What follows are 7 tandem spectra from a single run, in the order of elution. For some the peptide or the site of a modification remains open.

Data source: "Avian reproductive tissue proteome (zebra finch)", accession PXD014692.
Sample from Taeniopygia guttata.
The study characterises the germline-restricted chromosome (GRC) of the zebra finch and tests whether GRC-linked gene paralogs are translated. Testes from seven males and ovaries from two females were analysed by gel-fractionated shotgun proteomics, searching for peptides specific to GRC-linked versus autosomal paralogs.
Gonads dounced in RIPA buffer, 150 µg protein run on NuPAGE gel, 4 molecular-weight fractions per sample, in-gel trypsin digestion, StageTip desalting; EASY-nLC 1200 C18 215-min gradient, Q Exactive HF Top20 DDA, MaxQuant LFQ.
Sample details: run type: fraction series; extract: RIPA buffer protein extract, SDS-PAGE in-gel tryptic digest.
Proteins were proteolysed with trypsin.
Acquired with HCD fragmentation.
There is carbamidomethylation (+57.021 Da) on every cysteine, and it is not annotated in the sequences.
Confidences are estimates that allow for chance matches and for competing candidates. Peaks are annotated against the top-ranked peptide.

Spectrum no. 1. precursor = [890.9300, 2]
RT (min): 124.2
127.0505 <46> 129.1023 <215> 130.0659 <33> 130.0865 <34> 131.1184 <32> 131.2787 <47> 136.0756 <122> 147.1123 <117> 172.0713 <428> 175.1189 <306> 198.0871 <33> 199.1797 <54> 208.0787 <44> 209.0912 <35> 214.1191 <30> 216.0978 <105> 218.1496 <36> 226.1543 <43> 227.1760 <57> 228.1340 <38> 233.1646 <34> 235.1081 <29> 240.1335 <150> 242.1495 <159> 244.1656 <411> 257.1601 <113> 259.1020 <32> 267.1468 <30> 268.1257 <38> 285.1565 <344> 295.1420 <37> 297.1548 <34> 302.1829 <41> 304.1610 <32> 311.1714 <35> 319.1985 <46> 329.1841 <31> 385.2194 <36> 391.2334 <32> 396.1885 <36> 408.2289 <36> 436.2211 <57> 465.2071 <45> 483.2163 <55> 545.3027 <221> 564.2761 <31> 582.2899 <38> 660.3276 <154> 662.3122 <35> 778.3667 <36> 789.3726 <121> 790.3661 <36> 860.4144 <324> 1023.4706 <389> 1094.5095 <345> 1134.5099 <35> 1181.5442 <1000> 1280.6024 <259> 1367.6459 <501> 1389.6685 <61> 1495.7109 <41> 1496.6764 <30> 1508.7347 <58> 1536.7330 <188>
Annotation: 175.12 = y1 +R, 304.16 = y2 +E, 545.30 = y4 +LQ, 660.33 = y5 +D, 789.37 = y6 +E, 860.41 = y7 +A, 1023.47 = y8 +Y, 1094.51 = y9 +A, 1181.54 = y10 +S, 1280.60 = y11 +V, 1367.65 = y12 +S, 1495.71 = y13 +Q, 172.07 = b2 +GN, 285.16 = b3 +L, 267.15 = b3-H2O, 268.13 = b3-NH3, 396.19 = b4-NH3, 483.22 = b5-NH3, 582.29 = b6-NH3, 257.16 = a3, 198.09 = int(QS-H2O), 216.10 = int(QS), 228.13 = int(NL), 235.11 = int(AY), 242.15 = int(LQ), 311.17 = int(LQS-H2O), 329.18 = int(LQS), 136.08 = Imm-Y
Matches:
1. GNLQSVSAYAEDLQER selected as M+1, 95%
Chemical formula: C74H118N22O29
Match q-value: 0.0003
Protein: Apolipoprotein A-IV (APOA4, A0A674GTH7)
Taxon: Taeniopygia guttata

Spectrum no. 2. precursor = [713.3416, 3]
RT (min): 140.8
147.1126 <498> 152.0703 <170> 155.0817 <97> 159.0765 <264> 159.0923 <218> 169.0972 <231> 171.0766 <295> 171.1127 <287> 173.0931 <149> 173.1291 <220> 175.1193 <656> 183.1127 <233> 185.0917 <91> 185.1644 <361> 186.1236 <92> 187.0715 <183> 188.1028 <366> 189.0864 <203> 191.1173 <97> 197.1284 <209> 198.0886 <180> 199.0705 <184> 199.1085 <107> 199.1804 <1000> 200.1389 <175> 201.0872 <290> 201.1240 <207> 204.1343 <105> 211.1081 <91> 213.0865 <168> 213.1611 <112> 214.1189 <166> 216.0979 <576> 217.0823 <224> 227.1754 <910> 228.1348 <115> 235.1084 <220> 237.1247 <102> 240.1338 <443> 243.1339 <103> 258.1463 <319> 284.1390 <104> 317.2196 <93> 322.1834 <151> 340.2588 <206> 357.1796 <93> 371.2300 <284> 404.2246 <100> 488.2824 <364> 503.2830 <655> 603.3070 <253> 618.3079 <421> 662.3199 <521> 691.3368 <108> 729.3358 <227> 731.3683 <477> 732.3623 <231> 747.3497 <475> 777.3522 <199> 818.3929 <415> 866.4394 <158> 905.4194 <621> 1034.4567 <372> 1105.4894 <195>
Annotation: 147.11 = y1 +K, 503.28 = y5, 618.31 = y6 +D, 747.35 = y7 +E, 818.39 = y8 +A, 905.42 = y9 +S, 1034.46 = y10 +E, 1105.49 = y11 +A, 258.15 = b2 +EK, 371.23 = b3 +L, 729.34 = y7-H2O, 240.13 = b2-H2O, 866.44 = b7-H2O, 159.09 = Imm-W
Matches:
1. EKLPWTEFAESAEDGPTTK selected as M+2, 99%
Chemical formula: C95H142N22O34
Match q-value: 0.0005
Protein: Beta-ureidopropionase (UPB1, H0ZIG8)
Taxon: Taeniopygia guttata

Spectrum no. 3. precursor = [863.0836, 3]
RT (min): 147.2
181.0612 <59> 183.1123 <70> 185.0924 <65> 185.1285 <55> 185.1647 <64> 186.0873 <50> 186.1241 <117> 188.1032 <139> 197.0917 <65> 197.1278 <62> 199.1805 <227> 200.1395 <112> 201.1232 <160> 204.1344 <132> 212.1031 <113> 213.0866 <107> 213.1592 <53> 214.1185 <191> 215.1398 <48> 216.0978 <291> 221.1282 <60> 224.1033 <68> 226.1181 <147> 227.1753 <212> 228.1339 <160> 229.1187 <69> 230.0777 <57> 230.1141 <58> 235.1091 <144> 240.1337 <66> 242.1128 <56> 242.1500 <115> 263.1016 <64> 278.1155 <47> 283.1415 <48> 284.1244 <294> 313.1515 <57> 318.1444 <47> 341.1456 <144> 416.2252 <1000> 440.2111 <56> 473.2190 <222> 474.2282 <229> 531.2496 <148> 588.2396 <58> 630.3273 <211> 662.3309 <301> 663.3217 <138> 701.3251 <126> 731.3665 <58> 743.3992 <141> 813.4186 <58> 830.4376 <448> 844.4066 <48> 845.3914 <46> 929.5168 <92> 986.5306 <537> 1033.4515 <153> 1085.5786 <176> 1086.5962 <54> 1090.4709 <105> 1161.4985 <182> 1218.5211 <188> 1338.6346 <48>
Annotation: 416.23 = y4, 531.25 = y5 +D, 630.33 = y6 +V, 743.40 = y7 +I, 830.44 = y8 +S, 929.52 = y9 +V, 986.53 = y10 +G, 1085.58 = y11 +V, 473.22 = b4, 588.24 = b5 +D, 701.33 = b6 +I, 1033.45 = b9 +CTA, 1090.47 = b10 +G, 1161.50 = b11 +A, 1218.52 = b12 +G, 813.42 = y8-NH3, 183.11 = int(SI-H2O), 185.09 = int(PS), 185.16 = int(IV-CO), 186.09 = int(GAG), 201.12 = int(SI), 212.10 = int(GPG), 213.09 = int(DP), 213.16 = int(IV), 224.10 = int(PSG-H2O), 226.12 = int(AGP), 229.12 = int(DI), 230.11 = int(TAG), 235.11 = int(FD-CO), 242.11 = int(PSG), 263.10 = int(FD), 283.14 = int(GAGP), 284.12 = int(PGE), 341.15 = int(GPGE), 440.21 = int(PGEVG)
Matches:
1. STHFDICTAGAGPGEVGVSIVDPSGR selected as M+1, 99%
Chemical formula: C109H172N32O39S
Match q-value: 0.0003
Protein: Filamin-A-like (FLNA, A0A674G9F2)
Taxon: Taeniopygia guttata

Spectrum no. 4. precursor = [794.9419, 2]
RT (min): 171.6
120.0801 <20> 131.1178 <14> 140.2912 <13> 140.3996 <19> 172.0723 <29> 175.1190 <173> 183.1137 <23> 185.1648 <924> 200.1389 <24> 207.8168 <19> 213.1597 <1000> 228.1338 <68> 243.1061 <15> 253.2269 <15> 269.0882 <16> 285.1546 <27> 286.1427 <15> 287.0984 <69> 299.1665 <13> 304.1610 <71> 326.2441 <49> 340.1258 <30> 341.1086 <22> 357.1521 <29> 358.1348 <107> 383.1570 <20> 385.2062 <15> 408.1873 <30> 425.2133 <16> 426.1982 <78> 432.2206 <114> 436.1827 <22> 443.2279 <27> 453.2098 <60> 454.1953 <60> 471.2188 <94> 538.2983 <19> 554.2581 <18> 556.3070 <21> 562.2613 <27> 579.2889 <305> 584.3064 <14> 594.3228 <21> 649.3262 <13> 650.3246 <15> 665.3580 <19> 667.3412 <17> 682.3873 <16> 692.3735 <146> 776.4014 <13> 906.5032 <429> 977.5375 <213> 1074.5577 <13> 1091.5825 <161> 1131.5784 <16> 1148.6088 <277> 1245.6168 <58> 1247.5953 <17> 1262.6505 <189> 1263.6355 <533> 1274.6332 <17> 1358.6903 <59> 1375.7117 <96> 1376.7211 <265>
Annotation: 175.12 = y1 +R, 304.16 = y2 +E, 432.22 = y3 +Q, 579.29 = y4 +F, 692.37 = y5 +I, 906.50 = y7 +IT, 977.54 = y8 +A, 1091.58 = y9 +N, 1148.61 = y10 +G, 1262.65 = y11 +N, 213.16 = b2 +LV, 326.24 = b3 +I, 682.39 = b7, 562.26 = y4-NH3, 1074.56 = y9-NH3, 1131.58 = y10-NH3, 1245.62 = y11-NH3, 594.32 = b6-NH3, 665.36 = b7-NH3, 185.16 = a2, 172.07 = int(NG), 200.14 = int(IN-CO), 228.13 = int(IN), 285.15 = int(ING), 357.15 = int(NGNA), 120.08 = Imm-F
Matches:
1. LVINGNAITIFQER selected as M+1, 70%
2. LVIN(+0.98)GNAITIFQER, 30%
The 1 Da shift has two readings: isotope or deamidation.

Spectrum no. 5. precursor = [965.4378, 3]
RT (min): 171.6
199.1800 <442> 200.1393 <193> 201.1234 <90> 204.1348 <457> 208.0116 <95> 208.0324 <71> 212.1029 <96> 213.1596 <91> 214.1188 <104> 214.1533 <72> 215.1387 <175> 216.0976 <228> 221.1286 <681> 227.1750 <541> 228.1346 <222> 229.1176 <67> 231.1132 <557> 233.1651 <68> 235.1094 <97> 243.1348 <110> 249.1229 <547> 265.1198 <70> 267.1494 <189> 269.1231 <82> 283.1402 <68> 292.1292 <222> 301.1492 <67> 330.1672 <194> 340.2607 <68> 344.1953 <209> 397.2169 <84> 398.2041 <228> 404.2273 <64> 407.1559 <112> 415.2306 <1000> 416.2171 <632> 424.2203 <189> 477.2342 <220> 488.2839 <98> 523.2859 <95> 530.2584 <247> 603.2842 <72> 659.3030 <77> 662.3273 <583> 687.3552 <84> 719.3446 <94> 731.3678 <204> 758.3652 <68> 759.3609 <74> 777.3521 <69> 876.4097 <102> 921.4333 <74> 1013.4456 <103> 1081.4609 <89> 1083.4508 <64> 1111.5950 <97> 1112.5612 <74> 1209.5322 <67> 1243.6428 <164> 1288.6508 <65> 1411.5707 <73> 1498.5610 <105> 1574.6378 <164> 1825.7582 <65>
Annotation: 204.13 = y2 +GK, 415.23 = y4 +PN, 530.26 = y5 +D, 659.30 = y6 +E, 758.37 = y7 +V, 921.43 = y8 +Y, 1081.46 = y9 +C, 249.12 = b2 +FT, 477.23 = b4 +LD, 301.15 = y3-NH3, 397.22 = y4-H2O, 398.20 = y4-NH3, 231.11 = b2-H2O, 344.20 = b3-H2O, 221.13 = a2, 269.12 = int(PNG), 330.17 = int(TLD), 407.16 = int(DYQ)
Matches:
1. FTLDYQVISGGHYDVDCYVEDPNGK selected as M+3, 90%
Chemical formula: C128H183N31O44S
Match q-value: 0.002

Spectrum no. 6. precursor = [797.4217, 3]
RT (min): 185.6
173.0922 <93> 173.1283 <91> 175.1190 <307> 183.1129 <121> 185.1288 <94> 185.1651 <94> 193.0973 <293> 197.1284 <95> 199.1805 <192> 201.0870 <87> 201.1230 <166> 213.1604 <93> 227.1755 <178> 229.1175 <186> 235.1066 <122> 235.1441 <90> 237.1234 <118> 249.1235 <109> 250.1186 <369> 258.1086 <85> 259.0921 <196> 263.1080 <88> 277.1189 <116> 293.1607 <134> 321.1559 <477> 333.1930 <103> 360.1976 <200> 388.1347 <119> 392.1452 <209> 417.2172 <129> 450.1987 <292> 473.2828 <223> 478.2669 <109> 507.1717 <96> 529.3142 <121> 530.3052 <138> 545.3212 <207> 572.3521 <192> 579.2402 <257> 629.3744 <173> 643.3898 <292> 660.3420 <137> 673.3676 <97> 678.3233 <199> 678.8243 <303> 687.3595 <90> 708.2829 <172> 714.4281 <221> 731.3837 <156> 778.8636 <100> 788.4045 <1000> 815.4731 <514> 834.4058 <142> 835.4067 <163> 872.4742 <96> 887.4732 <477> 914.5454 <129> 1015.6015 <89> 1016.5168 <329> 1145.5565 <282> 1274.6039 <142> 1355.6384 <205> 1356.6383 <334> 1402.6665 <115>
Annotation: 175.12 = y1 +R, 360.20 = y3 +AN, 473.28 = y4 +L, 572.35 = y5 +V, 643.39 = y6 +A, 714.43 = y7 +A, 815.47 = y8 +T, 914.55 = y9 +V, 1015.60 = y10 +T, 417.22 = b4, 530.31 = b5 +L, 629.37 = b6 +V, 872.47 = b8 +GW, 1355.64 = b14-H2O, 1356.64 = b14-NH3
Matches:
1. LGVM(+15.99)LVGWGGNN(+0.98)GTTVTAAVLANR selected as M+2, 55%
2. LGVM(+15.99)LVGWGGNNGTTVTAAVLANR selected as M+3, 20%
3. LGVM(+15.99)LVGWGGN(+0.98)NGTTVTAAVLANR selected as M+2, 10%
The 1 Da shift has two readings: isotope or deamidation.
Protein: inositol-3-phosphate synthase (ISYNA1, A0A674GQI4)
Taxon: Taeniopygia guttata

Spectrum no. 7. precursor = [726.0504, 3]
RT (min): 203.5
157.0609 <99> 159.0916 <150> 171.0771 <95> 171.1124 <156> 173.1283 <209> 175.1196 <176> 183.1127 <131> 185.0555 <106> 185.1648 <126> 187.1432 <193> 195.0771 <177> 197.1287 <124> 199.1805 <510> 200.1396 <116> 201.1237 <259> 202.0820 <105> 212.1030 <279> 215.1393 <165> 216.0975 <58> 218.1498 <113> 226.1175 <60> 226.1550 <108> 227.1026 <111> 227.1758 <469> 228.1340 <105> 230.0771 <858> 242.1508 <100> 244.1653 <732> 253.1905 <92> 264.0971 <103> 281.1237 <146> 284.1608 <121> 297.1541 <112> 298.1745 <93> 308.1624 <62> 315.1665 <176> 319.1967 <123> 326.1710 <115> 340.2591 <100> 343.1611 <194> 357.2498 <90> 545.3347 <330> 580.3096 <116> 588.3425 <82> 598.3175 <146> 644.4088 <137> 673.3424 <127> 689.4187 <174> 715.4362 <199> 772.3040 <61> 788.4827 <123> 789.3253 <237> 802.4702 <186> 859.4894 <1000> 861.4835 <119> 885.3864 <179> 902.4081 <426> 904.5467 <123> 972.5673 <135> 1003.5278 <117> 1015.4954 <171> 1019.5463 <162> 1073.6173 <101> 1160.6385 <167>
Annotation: 244.17 = y2 +PK, 357.25 = y3 +L, 545.33 = y5 +ST, 715.44 = y7 +GI, 802.47 = y8 +S, 859.49 = y9 +G, 972.57 = y10 +L, 1073.62 = y11 +T, 1160.64 = y12 +S, 230.08 = b2 +NN(+0.98), 343.16 = b3 +L, 789.33 = b7, 902.41 = b8 +L, 1015.50 = b9 +I, 226.16 = y2-H2O, 772.30 = b7-NH3, 885.39 = b8-NH3, 202.08 = a2, 315.17 = a3, 171.11 = int(LG), 173.13 = int(LS-CO), 183.11 = int(LS-H2O), 187.14 = int(TL-CO), 197.13 = int(TL-H2O), 199.18 = int(LI-CO), 201.12 = int(LS), 215.14 = int(TL), 227.18 = int(LI)
Matches:
1. NN(+0.98)LSTEELISTLGSGISTLPK selected as M+1, 70%
2. N(+0.98)NLSTEELISTLGSGISTLPK selected as M+1, 15%
Protein: COMM domain-containing protein 6 (COMMD6, H0ZQL0)
Taxon: Taeniopygia guttata